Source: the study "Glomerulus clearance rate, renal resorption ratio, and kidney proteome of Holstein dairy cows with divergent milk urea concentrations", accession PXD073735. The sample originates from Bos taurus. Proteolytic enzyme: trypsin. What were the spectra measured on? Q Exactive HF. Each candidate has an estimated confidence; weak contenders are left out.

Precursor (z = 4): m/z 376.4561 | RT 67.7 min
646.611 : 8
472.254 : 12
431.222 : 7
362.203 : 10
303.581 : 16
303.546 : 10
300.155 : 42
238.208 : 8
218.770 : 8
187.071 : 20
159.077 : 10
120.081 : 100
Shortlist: {"DALLFPSFIHSQK": "90%"}
Chemical formula: C71H107N17O19
Explained intensity: 77%
Source protein: Catalase (CAT, P00432)
Observed mass: 1501.795 Da
Stretches of unproven order: D1-A2, L4-F5, P6-H10, S11-K13
Assignments:
646.611 : 8 none
472.254 : 12 y8^2+
431.222 : 7 none
362.203 : 10 y3
303.581 : 16 none
303.546 : 10 none
300.155 : 42 b3
238.208 : 8 none
218.770 : 8 none
187.071 : 20 b2
159.077 : 10 a2
120.081 : 100 imm F